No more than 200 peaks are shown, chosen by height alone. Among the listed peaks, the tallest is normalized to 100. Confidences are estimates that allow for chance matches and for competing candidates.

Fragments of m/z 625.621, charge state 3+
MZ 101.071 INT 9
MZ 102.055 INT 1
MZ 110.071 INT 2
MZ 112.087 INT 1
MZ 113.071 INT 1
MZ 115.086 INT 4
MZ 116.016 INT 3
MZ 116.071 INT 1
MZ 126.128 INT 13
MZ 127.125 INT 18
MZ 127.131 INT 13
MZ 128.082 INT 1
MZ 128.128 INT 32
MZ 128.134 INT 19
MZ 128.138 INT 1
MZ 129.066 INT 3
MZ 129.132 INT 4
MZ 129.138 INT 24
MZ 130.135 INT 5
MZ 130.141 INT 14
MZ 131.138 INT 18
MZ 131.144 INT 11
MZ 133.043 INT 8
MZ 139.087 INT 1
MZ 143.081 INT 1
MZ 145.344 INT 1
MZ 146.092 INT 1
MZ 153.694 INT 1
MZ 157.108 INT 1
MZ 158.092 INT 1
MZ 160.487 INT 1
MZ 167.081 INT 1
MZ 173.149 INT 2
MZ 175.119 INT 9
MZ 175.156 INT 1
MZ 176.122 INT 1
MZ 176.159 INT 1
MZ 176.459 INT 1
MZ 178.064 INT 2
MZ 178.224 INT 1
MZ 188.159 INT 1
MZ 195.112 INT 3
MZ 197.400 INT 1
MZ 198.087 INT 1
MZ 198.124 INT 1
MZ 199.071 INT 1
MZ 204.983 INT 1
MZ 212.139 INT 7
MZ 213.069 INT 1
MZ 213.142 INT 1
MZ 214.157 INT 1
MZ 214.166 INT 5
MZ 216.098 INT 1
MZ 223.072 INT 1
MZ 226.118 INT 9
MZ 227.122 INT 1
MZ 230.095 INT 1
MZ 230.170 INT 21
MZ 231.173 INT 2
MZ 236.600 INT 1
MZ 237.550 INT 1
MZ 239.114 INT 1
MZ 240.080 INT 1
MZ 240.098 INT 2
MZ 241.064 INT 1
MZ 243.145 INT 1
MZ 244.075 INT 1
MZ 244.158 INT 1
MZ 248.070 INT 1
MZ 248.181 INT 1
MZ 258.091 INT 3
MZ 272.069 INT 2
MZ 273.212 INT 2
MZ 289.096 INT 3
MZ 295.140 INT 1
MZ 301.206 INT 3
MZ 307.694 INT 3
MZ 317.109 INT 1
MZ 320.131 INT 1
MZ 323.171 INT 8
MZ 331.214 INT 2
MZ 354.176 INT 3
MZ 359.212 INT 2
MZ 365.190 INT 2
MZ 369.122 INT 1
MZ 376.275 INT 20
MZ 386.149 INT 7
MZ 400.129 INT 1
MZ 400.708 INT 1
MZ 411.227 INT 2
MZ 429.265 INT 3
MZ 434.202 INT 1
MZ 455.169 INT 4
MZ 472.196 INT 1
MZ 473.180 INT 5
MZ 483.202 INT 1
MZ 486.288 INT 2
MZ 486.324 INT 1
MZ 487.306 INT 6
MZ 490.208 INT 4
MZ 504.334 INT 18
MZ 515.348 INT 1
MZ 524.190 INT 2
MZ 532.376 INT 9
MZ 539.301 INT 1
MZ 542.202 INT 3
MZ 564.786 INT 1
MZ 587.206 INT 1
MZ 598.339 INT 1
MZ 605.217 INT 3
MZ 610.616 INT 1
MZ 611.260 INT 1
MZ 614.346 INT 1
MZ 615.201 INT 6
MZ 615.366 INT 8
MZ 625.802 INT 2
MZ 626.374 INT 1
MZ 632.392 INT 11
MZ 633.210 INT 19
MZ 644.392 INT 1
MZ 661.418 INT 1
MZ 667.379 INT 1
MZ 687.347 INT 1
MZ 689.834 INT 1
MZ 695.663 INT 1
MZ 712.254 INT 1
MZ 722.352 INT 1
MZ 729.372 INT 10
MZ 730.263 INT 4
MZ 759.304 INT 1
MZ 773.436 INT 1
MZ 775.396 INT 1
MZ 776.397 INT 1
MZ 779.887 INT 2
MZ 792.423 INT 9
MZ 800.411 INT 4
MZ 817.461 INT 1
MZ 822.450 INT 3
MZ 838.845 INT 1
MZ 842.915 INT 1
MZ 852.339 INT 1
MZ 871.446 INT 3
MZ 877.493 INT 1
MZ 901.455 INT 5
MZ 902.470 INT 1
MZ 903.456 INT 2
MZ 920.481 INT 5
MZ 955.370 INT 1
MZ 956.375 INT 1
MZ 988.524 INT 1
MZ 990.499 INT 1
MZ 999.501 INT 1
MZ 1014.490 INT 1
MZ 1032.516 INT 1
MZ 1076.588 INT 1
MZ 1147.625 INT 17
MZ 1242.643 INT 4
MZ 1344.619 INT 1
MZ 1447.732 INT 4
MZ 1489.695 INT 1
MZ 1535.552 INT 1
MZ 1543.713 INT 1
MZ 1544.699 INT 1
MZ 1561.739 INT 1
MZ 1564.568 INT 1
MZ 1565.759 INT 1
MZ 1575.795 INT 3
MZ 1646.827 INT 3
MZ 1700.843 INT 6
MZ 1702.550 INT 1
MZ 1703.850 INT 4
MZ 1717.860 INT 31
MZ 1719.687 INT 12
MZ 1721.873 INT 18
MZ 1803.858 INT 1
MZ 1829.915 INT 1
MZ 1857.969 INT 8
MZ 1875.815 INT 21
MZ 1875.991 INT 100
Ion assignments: y1 +K[TMT6plex] (376.275); y2 +Q (504.334); y3 +Q (632.392); y4 +C[Carbamidomethyl] (792.423); y5 +Q (920.481); y8 +PPQ (1242.643); y10 +SC[Carbamidomethyl] (1489.695); b2 +C[Carbamidomethyl]P (258.091); b3 +Q (386.149); b4 +S (473.180); b5 +C[Carbamidomethyl] (633.210); b6 +P (730.263); b8 +PQ (955.370); y2-H2O (486.324); y2-NH3 (487.306); y2-NH3²⁺ (244.158); y3-NH3 (615.366); y4-NH3 (775.396); y5-NH3 (903.456); y7-NH3²⁺ (564.786); b2-H2O (240.080); b3-NH3 (369.122); b4-H2O (455.169); b5-H2O (615.201); b6-H2O (712.254); a1 (133.043); a2 (230.095); a5 (605.217); internal PPQ (323.171); internal PQQ (354.176); internal C[Carbamidomethyl]PPQ (483.202); internal PPQQC[Carbamidomethyl] (611.260); immonium Q (101.071); whole tag (230.170); reporter ion (126.128); reporter ion (127.125); reporter ion (127.131); reporter ion (128.128); reporter ion (128.134); reporter ion (128.138); reporter ion (129.132); reporter ion (129.138); reporter ion (130.135); reporter ion (130.141); reporter ion (131.138); reporter ion (131.144); whole tag 13C (231.173); b8 13C (956.375)
Rank 1: C[Carbamidomethyl]PQSC[Carbamidomethyl]PPQQC[Carbamidomethyl]QQK[TMT6plex] - near certain, 99%
Mods: carbamidomethylation on C1, carbamidomethylation on C5, carbamidomethylation on C10 and a TMT 6/10/11-plex tag on K13 | Bonds covered: 10 of 12 | Protein: Small proline-rich protein 2F (SPRR2F, Q96RM1) | Protein positions: 41-53

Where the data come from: Biological source: Homo sapiens. Sample details: material: esophageal biopsy; multiplexed: Barrett's esophagus, paired adjacent normal and non-Barrett's control biopsies. The protease used was trypsin. Note that the instrument was Q Exactive HF-X. These are deconvoluted peaks, so an ion of higher charge, the precursor included, can appear at its 1+ m/z.